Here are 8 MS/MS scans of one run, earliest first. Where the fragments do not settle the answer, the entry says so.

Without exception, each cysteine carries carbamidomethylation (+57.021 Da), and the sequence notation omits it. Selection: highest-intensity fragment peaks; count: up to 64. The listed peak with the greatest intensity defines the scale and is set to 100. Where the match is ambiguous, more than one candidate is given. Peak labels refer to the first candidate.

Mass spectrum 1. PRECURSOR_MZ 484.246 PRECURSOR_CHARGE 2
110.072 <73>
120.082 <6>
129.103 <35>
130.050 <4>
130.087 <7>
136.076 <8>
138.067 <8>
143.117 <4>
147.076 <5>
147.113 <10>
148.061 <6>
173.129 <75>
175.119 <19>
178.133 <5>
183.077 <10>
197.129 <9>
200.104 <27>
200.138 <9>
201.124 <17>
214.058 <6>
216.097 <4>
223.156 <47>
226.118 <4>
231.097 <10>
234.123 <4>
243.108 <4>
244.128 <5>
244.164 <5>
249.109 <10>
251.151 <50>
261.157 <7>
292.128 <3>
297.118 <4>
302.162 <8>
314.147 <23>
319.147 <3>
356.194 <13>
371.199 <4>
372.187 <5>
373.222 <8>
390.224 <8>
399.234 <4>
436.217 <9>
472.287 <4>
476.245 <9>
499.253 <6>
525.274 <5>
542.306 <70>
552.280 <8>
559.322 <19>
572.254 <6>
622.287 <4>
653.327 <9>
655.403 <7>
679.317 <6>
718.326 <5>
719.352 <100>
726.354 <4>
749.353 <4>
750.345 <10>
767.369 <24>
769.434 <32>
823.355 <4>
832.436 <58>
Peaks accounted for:
y1: 147.113
y2: 261.157
y4: 552.280
y5: 653.327
y6: 767.369
b2: 201.124
y1-H2O: 129.103
y1-NH3: 130.087
y2-NH3: 244.128
y3-NH3: 372.187
y6-H2O: 749.353
y6-NH3: 750.345
a2: 173.129
imm. Y: 136.076
Likeliest peptide: SLNTYQNK
Certainty: 85%
Termini: one end was not made by the enzyme

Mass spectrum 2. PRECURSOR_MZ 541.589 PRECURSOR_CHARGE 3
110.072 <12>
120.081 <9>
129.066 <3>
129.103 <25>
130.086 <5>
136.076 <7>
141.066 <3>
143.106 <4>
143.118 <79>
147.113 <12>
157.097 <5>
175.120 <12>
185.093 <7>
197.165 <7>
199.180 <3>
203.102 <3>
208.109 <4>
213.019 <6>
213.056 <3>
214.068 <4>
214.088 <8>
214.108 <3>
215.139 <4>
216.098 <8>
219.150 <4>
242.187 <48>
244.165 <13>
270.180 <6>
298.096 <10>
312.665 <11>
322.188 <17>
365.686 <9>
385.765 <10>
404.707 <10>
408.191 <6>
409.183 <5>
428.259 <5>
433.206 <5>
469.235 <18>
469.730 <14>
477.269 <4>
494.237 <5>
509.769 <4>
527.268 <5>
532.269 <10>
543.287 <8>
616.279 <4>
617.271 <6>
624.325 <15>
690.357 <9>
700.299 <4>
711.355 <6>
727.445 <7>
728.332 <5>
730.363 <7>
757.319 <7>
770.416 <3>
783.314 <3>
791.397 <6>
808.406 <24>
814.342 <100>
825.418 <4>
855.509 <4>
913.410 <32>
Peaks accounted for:
y1: 175.120
y5: 527.268
y6: 624.325
y6++: 312.665
y7: 711.355
y8: 808.406
y8++: 404.707
b2: 216.098
imm. H: 110.072
Likeliest peptide: TNQDGEGIPSPTGGHR
Certainty: 90%
Termini: one end was not made by the enzyme

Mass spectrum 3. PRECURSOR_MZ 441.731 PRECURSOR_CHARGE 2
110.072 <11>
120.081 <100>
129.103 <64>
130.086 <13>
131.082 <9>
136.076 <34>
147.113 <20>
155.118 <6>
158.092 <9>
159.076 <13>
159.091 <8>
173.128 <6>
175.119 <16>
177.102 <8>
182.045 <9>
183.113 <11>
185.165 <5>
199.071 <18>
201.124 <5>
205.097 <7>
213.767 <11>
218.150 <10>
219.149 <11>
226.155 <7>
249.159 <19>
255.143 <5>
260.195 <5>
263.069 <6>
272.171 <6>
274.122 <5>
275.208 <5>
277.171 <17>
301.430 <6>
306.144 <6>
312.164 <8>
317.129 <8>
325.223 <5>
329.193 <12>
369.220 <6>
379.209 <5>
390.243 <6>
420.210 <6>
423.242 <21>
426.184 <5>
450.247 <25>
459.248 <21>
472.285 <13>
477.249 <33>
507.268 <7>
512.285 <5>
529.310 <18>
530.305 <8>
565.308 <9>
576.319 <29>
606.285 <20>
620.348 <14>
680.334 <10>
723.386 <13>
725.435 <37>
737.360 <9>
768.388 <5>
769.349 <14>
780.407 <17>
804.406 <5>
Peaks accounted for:
y1: 147.113
y2: 260.195
y4: 477.249
y5: 576.319
y6: 723.386
y7: 780.407
b2: 159.076
b3: 306.144
y1-H2O: 129.103
y1-NH3: 130.086
a2: 131.082
int(VGC): 317.129
imm. F: 120.081
Likeliest peptide: TGFVGCIK selected as M+1
Certainty: 99%

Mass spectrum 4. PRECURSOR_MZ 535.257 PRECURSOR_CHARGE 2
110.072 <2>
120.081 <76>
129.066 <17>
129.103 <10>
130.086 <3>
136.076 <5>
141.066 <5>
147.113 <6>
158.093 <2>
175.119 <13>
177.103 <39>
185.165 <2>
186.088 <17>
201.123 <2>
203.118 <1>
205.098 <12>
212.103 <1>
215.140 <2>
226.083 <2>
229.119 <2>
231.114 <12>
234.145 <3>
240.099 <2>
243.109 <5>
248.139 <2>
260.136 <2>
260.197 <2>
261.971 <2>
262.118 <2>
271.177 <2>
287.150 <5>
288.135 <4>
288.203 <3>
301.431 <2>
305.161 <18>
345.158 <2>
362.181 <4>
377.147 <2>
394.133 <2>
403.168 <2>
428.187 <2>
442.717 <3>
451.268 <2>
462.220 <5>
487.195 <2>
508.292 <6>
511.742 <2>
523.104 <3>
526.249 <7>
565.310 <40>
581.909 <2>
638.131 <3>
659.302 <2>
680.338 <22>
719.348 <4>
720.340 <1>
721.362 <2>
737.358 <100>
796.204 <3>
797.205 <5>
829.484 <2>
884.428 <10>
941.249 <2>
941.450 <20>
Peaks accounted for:
y1: 175.119
y2: 288.203
y3: 451.268
y4: 508.292
y5: 565.310
y6: 680.338
y7: 737.358
y8: 884.428
y8++: 442.717
y9: 941.450
b2: 129.066
b3: 186.088
y2-NH3: 271.177
y7-H2O: 719.348
y9-H2O++: 462.220
b6-H2O: 487.195
a3: 158.093
parent-H2O++: 526.249
int(GF-CO): 177.103
int(GF): 205.098
int(GFG): 262.118
int(GFGD): 377.147
imm. F: 120.081
imm. Y: 136.076
Likeliest peptide: GAGFGDGGYIR
Certainty: 99%
Termini: one end was not made by the enzyme

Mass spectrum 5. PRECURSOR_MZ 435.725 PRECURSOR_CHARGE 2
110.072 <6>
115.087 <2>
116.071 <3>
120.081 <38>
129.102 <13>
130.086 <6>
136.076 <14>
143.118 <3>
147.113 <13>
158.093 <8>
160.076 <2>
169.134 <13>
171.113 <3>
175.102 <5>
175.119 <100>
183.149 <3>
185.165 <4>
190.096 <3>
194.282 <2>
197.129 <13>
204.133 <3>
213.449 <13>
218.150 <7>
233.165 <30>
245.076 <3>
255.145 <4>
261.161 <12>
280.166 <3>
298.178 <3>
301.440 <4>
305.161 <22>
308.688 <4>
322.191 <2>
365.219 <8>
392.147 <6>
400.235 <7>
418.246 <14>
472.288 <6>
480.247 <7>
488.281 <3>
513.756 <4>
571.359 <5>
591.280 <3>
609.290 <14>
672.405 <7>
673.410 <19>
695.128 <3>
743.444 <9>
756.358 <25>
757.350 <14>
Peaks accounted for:
y1: 147.113
y2: 218.150
y3: 365.219
y4: 480.247
y5: 609.290
y6: 756.358
b2: 261.161
y1-H2O: 129.102
y1-NH3: 130.086
y5-H2O: 591.280
a2: 233.165
int(FED): 392.147
imm. F: 120.081
Likeliest peptide: IFEDFAK selected as M+1
Certainty: 99%

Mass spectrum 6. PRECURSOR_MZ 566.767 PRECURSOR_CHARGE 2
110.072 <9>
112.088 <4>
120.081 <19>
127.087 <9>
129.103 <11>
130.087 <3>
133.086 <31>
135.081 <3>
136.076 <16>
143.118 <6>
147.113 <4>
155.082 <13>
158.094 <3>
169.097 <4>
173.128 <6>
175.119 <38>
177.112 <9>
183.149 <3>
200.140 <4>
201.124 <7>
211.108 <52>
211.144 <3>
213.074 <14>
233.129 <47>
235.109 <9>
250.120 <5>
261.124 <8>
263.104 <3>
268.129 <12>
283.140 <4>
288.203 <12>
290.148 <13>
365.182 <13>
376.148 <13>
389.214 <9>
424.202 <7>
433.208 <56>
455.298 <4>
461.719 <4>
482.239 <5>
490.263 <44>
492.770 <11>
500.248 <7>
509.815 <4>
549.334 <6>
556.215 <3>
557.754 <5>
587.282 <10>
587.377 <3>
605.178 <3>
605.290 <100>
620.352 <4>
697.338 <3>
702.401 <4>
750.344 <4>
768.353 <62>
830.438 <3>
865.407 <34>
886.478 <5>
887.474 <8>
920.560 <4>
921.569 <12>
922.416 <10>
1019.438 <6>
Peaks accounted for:
y1: 175.119
y2: 290.148
y3: 389.214
y4: 490.263
y5: 605.290
y6: 768.353
y7: 865.407
y7++: 433.208
y8++: 461.719
y9: 1019.438
b2: 211.108
b3: 268.129
b4: 365.182
y1-NH3: 158.094
y5-H2O: 587.282
y6-H2O: 750.344
y7-H2O++: 424.202
b3-H2O: 250.120
int(GP-CO): 127.087
int(GP): 155.082
int(TV-CO): 173.128
int(TV): 201.124
int(PY-CO): 233.129
int(PY): 261.124
int(PYD): 376.148
imm. R-NH3: 112.088
imm. Y: 136.076
Likeliest peptide: LN[Ammonia-loss]GPYDTVDR
Certainty: 75%

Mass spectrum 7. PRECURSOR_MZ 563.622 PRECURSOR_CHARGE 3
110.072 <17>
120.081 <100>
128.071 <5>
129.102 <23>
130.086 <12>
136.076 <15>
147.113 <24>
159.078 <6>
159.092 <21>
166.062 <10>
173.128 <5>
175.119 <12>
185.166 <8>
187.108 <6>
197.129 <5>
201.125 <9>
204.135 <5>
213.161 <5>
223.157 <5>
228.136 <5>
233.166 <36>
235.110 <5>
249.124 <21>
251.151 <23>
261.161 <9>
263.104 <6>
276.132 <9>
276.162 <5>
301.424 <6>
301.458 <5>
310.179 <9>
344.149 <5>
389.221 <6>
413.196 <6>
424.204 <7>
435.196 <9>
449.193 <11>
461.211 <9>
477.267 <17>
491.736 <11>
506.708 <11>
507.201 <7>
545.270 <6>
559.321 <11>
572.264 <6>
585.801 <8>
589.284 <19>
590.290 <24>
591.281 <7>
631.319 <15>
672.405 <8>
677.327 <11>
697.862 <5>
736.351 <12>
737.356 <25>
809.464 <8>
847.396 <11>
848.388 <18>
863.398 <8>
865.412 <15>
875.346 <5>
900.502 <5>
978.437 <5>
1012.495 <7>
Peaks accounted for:
y1: 147.113
y6: 559.321
y7: 672.405
y8: 809.464
y11++: 585.801
y1-H2O: 129.102
y1-NH3: 130.086
y13-NH3++: 697.862
a2: 249.124
imm. H: 110.072
imm. F: 120.081
Likeliest peptide: FEQLTMEHLGAGNIK selected as M+1
Certainty: 90%

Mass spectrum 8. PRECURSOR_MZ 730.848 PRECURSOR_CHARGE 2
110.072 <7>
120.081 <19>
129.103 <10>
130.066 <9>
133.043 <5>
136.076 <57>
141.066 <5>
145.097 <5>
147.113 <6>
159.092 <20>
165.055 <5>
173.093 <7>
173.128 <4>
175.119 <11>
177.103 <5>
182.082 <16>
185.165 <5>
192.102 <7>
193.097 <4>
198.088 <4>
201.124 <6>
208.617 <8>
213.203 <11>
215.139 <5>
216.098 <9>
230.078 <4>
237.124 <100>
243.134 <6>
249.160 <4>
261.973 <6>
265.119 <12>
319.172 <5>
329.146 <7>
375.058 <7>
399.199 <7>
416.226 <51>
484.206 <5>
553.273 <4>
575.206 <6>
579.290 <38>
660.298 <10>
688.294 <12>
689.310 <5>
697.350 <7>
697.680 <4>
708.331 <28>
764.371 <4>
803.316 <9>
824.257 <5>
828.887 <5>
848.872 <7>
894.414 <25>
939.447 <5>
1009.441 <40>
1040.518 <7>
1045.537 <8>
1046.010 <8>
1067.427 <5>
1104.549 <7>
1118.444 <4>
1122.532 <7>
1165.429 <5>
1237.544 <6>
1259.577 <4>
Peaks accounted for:
y1: 182.082
b2: 173.093
a2: 145.097
imm. Y: 136.076
Likeliest peptide: ATSELQSLYNTAY
Certainty: 25%

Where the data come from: Biological source: Danio rerio. GI tract homogenized in 1% SDS with sonication; proteins run ~2 cm into 12% SDS-PAGE, in-gel reduction, alkylation and trypsin digestion; peptides extracted with formic acid/acetonitrile; label-free LC-MS/MS on Q Exactive HF. Digestion was done with trypsin. MS/MS on Q Exactive HF, fragmentation by HCD.